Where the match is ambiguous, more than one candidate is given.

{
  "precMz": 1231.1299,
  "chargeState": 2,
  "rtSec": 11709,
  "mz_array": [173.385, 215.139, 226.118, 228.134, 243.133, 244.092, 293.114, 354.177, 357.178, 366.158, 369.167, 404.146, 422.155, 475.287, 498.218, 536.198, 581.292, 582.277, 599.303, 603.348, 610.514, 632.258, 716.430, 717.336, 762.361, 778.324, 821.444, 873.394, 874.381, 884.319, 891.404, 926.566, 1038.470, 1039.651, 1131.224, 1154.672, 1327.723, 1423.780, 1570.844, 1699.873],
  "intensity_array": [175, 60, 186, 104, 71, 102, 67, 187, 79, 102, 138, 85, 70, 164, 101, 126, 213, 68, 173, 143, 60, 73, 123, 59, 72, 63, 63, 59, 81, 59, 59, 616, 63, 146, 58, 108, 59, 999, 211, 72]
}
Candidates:
1) ELLNEYEFPGDDIPIIQGSALK (confidence 99%)
Modified residues: none | Theoretical neutral mass: 2460.2424 Da | Mass error: +1.1 ppm | Neutral mass: 2460.245 Da | Stretches of unproven order: E1-L2, L3-E5, P9-D11, P14-I15, G18-K22
Ion assignments:
m/z 215.139: a2
m/z 228.134: int. LN
m/z 243.133: b2
m/z 244.092: int. NE
m/z 293.114: int. EY
m/z 357.178: int. LNE
m/z 404.146: int. EYE-H2O
m/z 422.155: int. EYE
m/z 475.287: y5
m/z 498.218: int. PGDDI
m/z 536.198: int. NEYE
m/z 581.292: b5-H2O
m/z 582.277: b5-NH3
m/z 599.303: b5
m/z 603.348: y6
m/z 716.430: y7
m/z 762.361: b6
m/z 873.394: b7-H2O
m/z 874.381: b7-NH3
m/z 891.404: b7
m/z 926.566: y9
m/z 1038.470: b8
m/z 1039.651: y10
m/z 1154.672: y11
m/z 1423.780: y14
m/z 1570.844: y15
m/z 1699.873: y16

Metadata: Sample details: organism: human gut microbiota; material: fecal microbes (stool). The digestion used trypsin. Acquisition: HCD on Orbitrap Fusion.